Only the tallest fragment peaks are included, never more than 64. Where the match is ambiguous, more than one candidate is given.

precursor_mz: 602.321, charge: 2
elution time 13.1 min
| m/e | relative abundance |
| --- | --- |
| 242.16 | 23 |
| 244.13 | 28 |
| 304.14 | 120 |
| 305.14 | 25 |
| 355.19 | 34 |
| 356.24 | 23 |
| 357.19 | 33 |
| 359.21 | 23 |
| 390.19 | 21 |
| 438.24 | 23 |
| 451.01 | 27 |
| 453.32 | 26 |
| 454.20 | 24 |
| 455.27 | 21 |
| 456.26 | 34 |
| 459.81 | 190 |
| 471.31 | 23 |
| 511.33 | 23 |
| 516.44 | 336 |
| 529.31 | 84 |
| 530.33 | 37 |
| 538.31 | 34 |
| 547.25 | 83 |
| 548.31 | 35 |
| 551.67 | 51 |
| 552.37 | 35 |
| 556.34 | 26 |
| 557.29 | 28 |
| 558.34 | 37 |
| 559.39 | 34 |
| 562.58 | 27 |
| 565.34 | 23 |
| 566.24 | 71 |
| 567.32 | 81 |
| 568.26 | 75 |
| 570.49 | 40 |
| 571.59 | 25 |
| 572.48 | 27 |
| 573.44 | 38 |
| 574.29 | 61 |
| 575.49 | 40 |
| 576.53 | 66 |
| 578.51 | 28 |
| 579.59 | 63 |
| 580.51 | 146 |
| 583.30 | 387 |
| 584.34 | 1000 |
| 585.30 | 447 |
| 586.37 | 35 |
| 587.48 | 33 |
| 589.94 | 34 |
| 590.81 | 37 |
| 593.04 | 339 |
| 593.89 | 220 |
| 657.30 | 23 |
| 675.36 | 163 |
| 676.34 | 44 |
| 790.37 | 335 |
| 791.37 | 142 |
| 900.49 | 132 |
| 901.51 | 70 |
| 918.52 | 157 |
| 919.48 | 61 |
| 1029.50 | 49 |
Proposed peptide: TAIKDKNEER, 0.99
PTMs: none
Calculated mass: 1202.6255 Da
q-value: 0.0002
Source protein: 2-hydroxyacyl-CoA dehydratase (CD630_17490, Q186V7)
Protein positions: 165-174
Order not shown by the fragments: T1-A2, N7-E8
Assignments: 304.14 is y2; 459.81 is y7++; 511.33 is b5-H2O; 516.44 is y8++; 529.31 is b5; 547.25 is y4; 548.31 is y4 M+1; 593.04 is p-H2O++; 675.36 is y5; 676.34 is y5 M+1; 790.37 is y6; 791.37 is y6 M+1; 900.49 is b8; 918.52 is y7; 919.48 is y7 M+1; 1029.50 is b9

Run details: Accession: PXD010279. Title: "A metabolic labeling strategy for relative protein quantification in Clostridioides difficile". The sample was obtained from Clostridioides difficile 630. The study establishes 15N metabolic labeling for relative protein quantification in Clostridioides difficile 630Δerm. Cytosolic proteomes of cells grown in complex medium (BHI) and two minimal media (CDMM, CDCM), harvested in late exponential and early stationary phase in biological triplicates, were spiked with a 15N-labelled heavy standard and compared with label-free quantification (NSAF, LFQ). Peptides were generated by digestion with trypsin. The instrument in this experiment was LTQ Orbitrap Velos; ions were fragmented by CID. MS2 resolution: low (0.5 m/z tolerance).